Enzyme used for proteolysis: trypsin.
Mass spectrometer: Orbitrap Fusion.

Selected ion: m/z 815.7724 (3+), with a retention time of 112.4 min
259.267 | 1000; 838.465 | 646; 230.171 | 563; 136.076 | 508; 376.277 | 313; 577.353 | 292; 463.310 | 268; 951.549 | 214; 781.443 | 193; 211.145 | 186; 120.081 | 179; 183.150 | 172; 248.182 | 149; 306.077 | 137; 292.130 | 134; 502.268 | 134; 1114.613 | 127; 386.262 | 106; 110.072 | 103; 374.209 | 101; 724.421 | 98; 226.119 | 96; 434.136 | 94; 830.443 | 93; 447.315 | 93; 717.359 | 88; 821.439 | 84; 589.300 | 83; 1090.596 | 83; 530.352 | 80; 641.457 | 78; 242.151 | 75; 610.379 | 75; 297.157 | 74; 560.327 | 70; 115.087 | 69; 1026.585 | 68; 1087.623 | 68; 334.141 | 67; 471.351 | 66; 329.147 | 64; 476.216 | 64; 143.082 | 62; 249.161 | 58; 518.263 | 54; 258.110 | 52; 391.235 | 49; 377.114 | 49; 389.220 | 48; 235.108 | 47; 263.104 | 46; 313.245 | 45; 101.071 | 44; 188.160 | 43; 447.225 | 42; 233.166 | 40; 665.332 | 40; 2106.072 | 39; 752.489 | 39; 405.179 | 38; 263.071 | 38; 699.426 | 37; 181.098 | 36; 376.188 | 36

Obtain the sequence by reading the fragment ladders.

The uncharged mass of the precursor at m/z 815.7724 (3+) is 2444.295 Da.

y series, reading in from the C-terminus, initial value water plus a proton (19.018):
y1 376.277: +357.259 = K(+229.16)
y2 463.310: +87.033 = S
y3 577.353: +114.043 = N
y4 724.421: +147.068 = F
y5 781.443: +57.022 = G
y6 838.465: +57.022 = G
y7 951.549: +113.084 = L/I
y8 1114.613: +163.064 = Y
Gap from the last y ion to MH+: 1330.69 = a gap of unknown composition

Stepping through the b ions from the N-terminus, beginning from a proton (1.007):
b2 143.082: +142.075 = maybe A + A
b? 329.147: +186.065 = a gap that fits W, or A + D, or E + G (order open)
b? 476.216: +147.069 = F
b? 589.300: +113.084 = L/I
b? 717.359: +128.059 = Q
b? 830.443: +113.084 = L/I

Given the precursor mass, the b ion at 830.443 and the y ion at 1114.613 break bonds that are 501.25 apart: a gap of unknown composition

The steps fix [gap 142.075][gap 186.065]FLQL[gap 501.25]YLGGFNSK[TMT6plex], where a mass stands for residues that they leave open. L stands for leucine or isoleucine, which have the same mass.

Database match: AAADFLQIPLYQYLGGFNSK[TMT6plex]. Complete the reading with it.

142.075 = AA (calculated 142.074)
186.065 = AD (calculated 186.064)
501.25 = PLYQ (calculated 501.259)
Calculated mass 2444.294 Da; observed 2444.295 Da.

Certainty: 99%
Fragment annotation: {"376.277": "y1", "463.310": "y2", "577.353": "y3", "724.421": "y4", "781.443": "y5", "838.465": "y6", "951.549": "y7", "1114.613": "y8", "143.082": "b2", "329.147": "b4", "476.216": "b5", "589.300": "b6", "717.359": "b7", "830.443": "b8", "560.327": "y3-NH3", "821.439": "y6-NH3", "115.087": "a2", "183.150": "internal-IP-CO", "211.145": "internal-IP", "235.108": "internal-DF-CO", "242.151": "internal-LQ", "258.110": "internal-AAD", "263.104": "internal-DF", "292.130": "internal-YQ", "334.141": "internal-ADF", "374.209": "internal-PLY", "376.188": "internal-DFL", "389.220": "internal-FLQ", "405.179": "internal-AADF", "447.225": "internal-ADFL", "502.268": "internal-PLYQ", "665.332": "internal-PLYQY", "101.071": "immonium Q", "120.081": "immonium F", "136.076": "immonium Y", "230.171": "intact tag"}